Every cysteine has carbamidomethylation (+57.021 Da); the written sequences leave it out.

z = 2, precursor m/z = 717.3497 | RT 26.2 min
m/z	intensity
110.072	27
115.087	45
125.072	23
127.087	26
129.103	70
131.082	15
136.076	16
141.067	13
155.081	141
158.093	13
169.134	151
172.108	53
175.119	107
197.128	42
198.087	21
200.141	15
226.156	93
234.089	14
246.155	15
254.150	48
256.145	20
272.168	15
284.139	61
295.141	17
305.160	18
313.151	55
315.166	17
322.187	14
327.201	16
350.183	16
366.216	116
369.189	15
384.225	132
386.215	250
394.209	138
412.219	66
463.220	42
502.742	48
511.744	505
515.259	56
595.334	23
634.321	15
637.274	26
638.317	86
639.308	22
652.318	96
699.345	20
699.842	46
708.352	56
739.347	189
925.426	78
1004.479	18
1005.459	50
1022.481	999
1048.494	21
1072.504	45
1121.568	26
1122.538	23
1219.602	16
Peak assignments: 175.119 (y1), 386.215 (y3), 515.259 (y4), 652.318 (y5), 739.347 (y6), 925.426 (y7), 463.220 (y7++), 1022.481 (y8), 511.744 (y8++), 638.317 (y11++), 313.151 (b4), 412.219 (b5), 1048.494 (b10), 158.093 (y1-NH3), 369.189 (y3-NH3), 1004.479 (y8-H2O), 1005.459 (y8-NH3), 502.742 (y8-H2O++), 141.067 (b2-H2O), 198.087 (b3-H2O), 295.141 (b4-H2O), 394.209 (b5-H2O), 131.082 (a2), 384.225 (a5), 708.352 (prec-H2O++), 127.087 (internal GP-CO), 155.081 (internal GP), 169.134 (internal PV-CO), 197.128 (internal PV), 254.150 (internal GPV), 256.145 (internal PW-CO), 284.139 (internal PW), 637.274 (internal PWSHE), 110.072 (imm. H)
Sequences that fit:
1) GTGPVPWSHEPNR (99%)
Modifications: none
Calculated mass: 1432.6848 Da
Explained intensity: 82%
Bonds covered: 9 of 12
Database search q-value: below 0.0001
Protein: DUF3151 domain-containing protein (FRAAL6659, Q0RBA4)
Position in protein: 94-106
Protein's organism: Frankia alni
Observed mass: 1432.685 Da
Residues whose order the peaks leave open: G1-T2, G3-P4, P11-N12

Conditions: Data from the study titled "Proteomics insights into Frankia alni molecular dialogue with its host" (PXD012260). Derived from Frankia alni ACN14a. Sample details: strain: ACN14a. Proteins were subjected to digestion with trypsin. Spectra were acquired on Q Exactive.